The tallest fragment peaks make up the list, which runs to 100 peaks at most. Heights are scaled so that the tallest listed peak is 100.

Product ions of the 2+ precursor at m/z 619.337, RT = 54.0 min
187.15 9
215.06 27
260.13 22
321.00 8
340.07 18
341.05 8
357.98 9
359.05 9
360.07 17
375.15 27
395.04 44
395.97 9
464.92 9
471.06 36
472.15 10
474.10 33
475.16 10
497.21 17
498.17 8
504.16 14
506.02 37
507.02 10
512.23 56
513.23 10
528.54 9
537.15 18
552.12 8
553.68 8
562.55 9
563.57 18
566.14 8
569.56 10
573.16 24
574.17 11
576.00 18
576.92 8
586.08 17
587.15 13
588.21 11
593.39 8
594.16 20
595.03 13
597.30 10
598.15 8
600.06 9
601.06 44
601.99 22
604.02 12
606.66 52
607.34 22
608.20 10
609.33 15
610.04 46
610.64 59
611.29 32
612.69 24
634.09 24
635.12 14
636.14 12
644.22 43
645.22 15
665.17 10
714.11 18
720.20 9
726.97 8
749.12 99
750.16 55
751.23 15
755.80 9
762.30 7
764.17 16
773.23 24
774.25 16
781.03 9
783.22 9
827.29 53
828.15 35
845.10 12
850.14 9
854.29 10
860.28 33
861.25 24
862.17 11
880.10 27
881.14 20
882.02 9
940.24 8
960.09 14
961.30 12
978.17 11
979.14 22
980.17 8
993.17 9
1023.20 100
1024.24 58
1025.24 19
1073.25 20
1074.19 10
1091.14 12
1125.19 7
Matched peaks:
y2 +LK: 260.13
y4 +DV: 474.10
y5 +V: 573.16
y6 +A: 644.22
y7 +E: 773.23
y8 +S: 860.28
y9 +Y: 1023.20
y9^2: 512.23
b2 +IT: 215.06
b4 +YS: 464.92
b5 +E: 594.16
b6 +A: 665.17
b7 +V: 764.17
b3-H2O: 360.07
precursor-H2O^2: 610.64
y4 13C: 475.16
y5 13C: 574.17
y6 13C: 645.22
y9 13C: 1024.24
Putative IDs:
1. ITYSEAVDVLK (99%)
Modifications: none | Chemical formula: C56H92N12O19 | Calculated monoisotopic mass: 1236.6602 Da | Matched intensity: 29% | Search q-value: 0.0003 | Residues the ladder does not order: I1-T2, D8-V9, L10-K11

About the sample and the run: Untargeted LC-MS runs of samples labelled Opuntia (prickly pear cactus), in two groups coded E and EndoR that were acquired on different occasions. Digestion enzyme: trypsin. The peptide ions were fragmented by CID. Expect fragment mass errors of up to 0.5 m/z.